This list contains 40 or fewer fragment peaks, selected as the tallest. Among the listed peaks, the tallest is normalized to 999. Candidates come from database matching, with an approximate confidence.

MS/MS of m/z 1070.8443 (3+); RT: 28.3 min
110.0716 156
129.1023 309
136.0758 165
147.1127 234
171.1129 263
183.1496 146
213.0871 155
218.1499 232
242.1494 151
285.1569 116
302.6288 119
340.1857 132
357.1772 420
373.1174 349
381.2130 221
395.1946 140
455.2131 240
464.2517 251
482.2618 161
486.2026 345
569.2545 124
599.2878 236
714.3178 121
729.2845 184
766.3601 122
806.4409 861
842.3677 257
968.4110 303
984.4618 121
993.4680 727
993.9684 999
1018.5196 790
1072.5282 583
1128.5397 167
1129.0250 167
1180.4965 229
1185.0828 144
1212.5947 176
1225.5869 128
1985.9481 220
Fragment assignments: 110.0716 [imm(H)]; 129.1023 [y1-18]; 136.0758 [imm(Y)]; 147.1127 [y1]; 171.1129 [b2]; 213.0871 [int. DP]; 218.1499 [y2]; 242.1494 [b3]; 285.1569 [int. LNG]; 340.1857 [int. PLE]; 357.1772 [b4]; 373.1174 [int. PDC[Carbamidomethyl]]; 381.2130 [y3]; 455.2131 [int. PLED]; 464.2517 [y4-18]; 482.2618 [y4]; 486.2026 [int. PDC[Carbamidomethyl]I]; 569.2545 [b6]; 599.2878 [int. PDC[Carbamidomethyl]IL]; 729.2845 [b7]; 766.3601 [y14^2]; 806.4409 [y7]; 842.3677 [b8]; 984.4618 [y18-18^2]; 993.4680 [y18^2]; 993.9684 [y18^2 M+1]; 1018.5196 [y9]; 1128.5397 [y21^2]; 1185.0828 [y22^2]; 1212.5947 [y11]; 1225.5869 [b12]; 1985.9481 [y18]
Proposed peptide: LGADPDC[Carbamidomethyl]ILNGVPLEDFGDGHPDPNLTYAK
Chance of being right: 99%
Alternatives: none
Error: +4.2 ppm
Matched intensity: 84%
Organism: Brachypodium distachyon
Measured neutral mass: 3209.511 Da

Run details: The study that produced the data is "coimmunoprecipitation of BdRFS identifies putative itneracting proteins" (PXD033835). The sample analysed here came from Brachypodium distachyon. Digest: trypsin. Instrument and fragmentation method: Q Exactive HF, HCD.